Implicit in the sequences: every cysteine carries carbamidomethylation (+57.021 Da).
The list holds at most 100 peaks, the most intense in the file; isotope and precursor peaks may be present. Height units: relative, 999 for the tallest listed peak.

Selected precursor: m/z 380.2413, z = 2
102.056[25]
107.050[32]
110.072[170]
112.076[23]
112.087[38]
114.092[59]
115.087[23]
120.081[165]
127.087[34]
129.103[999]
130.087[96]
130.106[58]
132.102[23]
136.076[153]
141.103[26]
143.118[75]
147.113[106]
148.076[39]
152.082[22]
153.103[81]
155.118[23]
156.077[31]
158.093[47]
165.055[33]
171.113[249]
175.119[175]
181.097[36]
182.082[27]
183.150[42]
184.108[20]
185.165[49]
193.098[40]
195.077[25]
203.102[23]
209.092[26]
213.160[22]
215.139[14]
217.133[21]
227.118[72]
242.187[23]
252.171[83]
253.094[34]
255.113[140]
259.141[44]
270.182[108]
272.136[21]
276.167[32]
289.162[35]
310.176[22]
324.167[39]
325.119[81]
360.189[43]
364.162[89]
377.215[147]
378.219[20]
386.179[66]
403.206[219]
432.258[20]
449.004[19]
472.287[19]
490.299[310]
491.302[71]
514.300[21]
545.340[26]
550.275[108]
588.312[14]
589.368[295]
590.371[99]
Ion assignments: 112.09 imm(R-NH3) | 143.12 a2 | 153.10 b2-H2O | 158.09 y1-NH3 | 171.11 b2 | 175.12 y1 | 242.19 a3 | 252.17 b3-H2O | 259.14 y2-NH3 | 270.18 b3 | 276.17 y2 | 360.19 y3-NH3 | 377.22 y3 | 378.22 y3 13C | 472.29 y4-H2O | 490.30 y4 | 491.30 y4 13C | 589.37 y5 | 590.37 y5 13C
Leading candidate: VAVLTTR - very high, 99%
Monoisotopic mass: 758.4650 Da
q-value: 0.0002
Protein match: Reverse transcriptase domain-containing protein (A0A9L0SHE0)
Protein's organism: Equus caballus
Neutral mass: 758.468 Da
Order not shown by the fragments: V1-A2

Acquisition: Species: Equus caballus. Sample details: material: synovial fluid; extract: ProteoMiner depleted. Protease: trypsin. Measured on Q Exactive.